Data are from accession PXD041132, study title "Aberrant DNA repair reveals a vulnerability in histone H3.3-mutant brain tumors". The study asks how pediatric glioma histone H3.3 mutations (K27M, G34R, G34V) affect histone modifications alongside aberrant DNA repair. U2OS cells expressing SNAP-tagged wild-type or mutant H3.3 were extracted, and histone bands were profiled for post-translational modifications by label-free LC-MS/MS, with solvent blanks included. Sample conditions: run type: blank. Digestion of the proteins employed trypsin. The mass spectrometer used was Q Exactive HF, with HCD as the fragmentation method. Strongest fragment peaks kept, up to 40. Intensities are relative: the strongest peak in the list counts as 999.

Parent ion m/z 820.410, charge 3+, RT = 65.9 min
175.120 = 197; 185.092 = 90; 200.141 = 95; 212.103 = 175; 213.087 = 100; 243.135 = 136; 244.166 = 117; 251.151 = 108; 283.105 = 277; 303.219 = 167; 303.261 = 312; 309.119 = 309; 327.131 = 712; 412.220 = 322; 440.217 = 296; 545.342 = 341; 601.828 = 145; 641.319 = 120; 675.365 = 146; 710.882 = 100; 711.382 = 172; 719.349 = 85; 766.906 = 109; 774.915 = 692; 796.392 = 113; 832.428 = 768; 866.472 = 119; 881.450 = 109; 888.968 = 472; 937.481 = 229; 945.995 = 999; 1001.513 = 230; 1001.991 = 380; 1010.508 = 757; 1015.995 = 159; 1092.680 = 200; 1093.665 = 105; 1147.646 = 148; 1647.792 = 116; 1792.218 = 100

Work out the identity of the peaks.
ion	m/z
y1+	175.120
a2+	185.092
b2+	213.087
LE internal	243.135
b3-H2O+	309.119
b3+	327.131
a4+	412.220
b4+	440.217
y5+	545.342
y11++	601.828
y12++	675.365
y13++	710.882
y13++ 13C	711.382
y14++	774.915
b7+	796.392
y15++	832.428
y16++	888.968
y17-NH3++	937.481
y17++	945.995
y18-H2O++	1001.513
y18-NH3++	1001.991
y18++	1010.508

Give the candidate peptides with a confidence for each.
[Gln->pyro-Glu]-QTNLENLDQAFSVAERDLGVTR [confident, 99%]

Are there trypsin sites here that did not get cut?
1, namely after R16.

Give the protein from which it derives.
Plectin (PLEC, Q15149), residues 350 to 371.

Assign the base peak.
Peak at m/z 945.995, assigned y17++: the last 17 residues (NLDQAFSVAERDLGVTR), charge 2+.

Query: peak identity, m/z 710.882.
m/z 710.882 is identified as y13++, representing the last 13 residues (AFSVAERDLGVTR), charge 2+.